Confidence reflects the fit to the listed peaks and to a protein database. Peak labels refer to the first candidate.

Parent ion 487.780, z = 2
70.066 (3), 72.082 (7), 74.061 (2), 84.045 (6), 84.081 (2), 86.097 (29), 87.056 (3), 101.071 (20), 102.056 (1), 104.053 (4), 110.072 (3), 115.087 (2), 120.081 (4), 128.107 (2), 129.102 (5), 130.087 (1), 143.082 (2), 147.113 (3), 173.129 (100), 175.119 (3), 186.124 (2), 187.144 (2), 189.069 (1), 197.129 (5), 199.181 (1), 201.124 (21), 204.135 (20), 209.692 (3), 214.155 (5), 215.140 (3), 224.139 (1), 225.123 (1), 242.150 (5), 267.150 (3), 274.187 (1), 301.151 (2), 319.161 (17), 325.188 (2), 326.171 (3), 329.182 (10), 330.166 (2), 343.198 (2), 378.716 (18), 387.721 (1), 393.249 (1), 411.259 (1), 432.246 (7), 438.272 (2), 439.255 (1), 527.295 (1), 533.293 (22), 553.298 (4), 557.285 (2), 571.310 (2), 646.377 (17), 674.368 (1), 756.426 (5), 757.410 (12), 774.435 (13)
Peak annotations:
- y1+, 147.113
- y2+, 204.135
- y3+, 319.161
- y4+, 432.246
- y5+, 533.293
- y5++, 267.150
- y6+, 646.377
- y7+, 774.435
- y7++, 387.721
- b2+, 201.124
- b3+, 329.182
- y1-H2O+, 129.102
- y1-NH3+, 130.087
- y2-H2O+, 186.124
- y3-H2O+, 301.151
- y7-H2O+, 756.426
- y7-NH3+, 757.410
- y7-H2O++, 378.716
- a2+, 173.129
- internal-IT-CO, 187.144
- internal-IT-H2O, 197.129
- internal-IQ-CO, 214.155
- internal-IT, 215.140
- internal-IQ, 242.150
- internal-QIT-H2O, 325.188
- internal-TID, 330.166
- internal-QIT, 343.198
- immonium T, 74.061
- immonium Q-NH3, 84.045
- immonium K-NH3, 84.081
- immonium L/I, 86.097
- immonium Q, 101.071
Sequence: SIQITIDGK, 99%
Calculated monoisotopic mass: 973.5444 Da
Intensity explained: 86%
Bond coverage: 7 of 8
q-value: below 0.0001
From protein: NAD-reducing hydrogenase HoxS subunit gamma (hoxU, P22318)
Location: 2-10
Taxon: Cupriavidus necator
Measured neutral mass: 973.545 Da
Residues the ladder does not order: S1-I2

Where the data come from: Species of origin: Cupriavidus necator H16. Experimental condition: strain: H16 (DSM 428); genome: GCA_000009285.2; material: whole cells; setting: chemostat steady state; medium: minimal medium, ammonium limitation (fructose carbon source); dilution rate: 0.20 per hour. Digestion protease: trypsin. Instrument: Q Exactive HF, HCD.